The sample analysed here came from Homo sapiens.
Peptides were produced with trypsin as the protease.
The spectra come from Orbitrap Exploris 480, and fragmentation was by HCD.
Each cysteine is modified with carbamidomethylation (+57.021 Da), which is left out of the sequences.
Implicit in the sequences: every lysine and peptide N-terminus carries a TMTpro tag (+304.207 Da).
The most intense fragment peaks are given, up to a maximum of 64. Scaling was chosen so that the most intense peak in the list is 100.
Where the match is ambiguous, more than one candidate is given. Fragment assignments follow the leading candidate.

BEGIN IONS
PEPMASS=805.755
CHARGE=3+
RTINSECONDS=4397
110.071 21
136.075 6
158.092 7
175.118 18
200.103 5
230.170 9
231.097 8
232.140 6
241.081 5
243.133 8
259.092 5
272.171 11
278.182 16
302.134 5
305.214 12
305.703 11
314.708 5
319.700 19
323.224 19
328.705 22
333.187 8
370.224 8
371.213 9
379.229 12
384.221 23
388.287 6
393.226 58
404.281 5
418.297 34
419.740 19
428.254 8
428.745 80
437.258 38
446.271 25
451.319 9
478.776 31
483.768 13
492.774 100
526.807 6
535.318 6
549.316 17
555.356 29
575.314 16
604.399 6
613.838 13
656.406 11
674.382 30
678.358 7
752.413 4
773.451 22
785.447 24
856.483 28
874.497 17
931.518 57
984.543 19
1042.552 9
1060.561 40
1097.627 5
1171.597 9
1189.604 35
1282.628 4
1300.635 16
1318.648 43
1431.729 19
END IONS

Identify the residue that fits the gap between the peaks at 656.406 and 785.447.
Spacing 129.041 -> glutamate (E), residue mass 129.043.

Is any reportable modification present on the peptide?
Yes. The peptide carries the following: deamidation on Q8.

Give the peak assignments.
y1 +R = 175.118; y2 +G = 232.140; y3 +T = 333.187; y4 +L = 446.271; y5 +E = 575.314; y6 +V = 674.382; y7 +V = 773.451; y8 +T = 874.497; y9 +G = 931.518; y10 +E = 1060.561; y11 +E = 1189.604; y12 +Q[+0.9840] = 1318.648; y13 +I = 1431.729; b1 +L = 418.297; b2 +H = 555.356; b2++ = 278.182; b3 +T = 656.406; b3++ = 328.705; b4 +E = 785.447; b4++ = 393.226; b5 +A = 856.483; b5++ = 428.745; b6 +Q = 984.543; b6++ = 492.774; b7 +I = 1097.627; b7++ = 549.316; b8++ +Q[+0.9840] = 613.838; b9++ +E = 678.358; y1-NH3 = 158.092; y10-H2O = 1042.552; y11-H2O = 1171.597; y12-H2O = 1300.635; b3-H2O++ = 319.700; b4-H2O++ = 384.221; b5-H2O++ = 419.740; b6-H2O++ = 483.768; internal-AQ = 200.103; internal-TE = 231.097; internal-Q[+0.9840]E-H2O = 241.081; internal-IQ[+0.9840] = 243.133; internal-Q[+0.9840]E = 259.092; internal-TEA = 302.134; immonium H = 110.071; whole tag = 305.214

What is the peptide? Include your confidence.
LHTEAQIQ[+0.9840]EEGTVVELTGR, probability 99%

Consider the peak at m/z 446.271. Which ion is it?
The signal at m/z 446.271 is annotated y4: the last 4 residues (LTGR), charge 1+.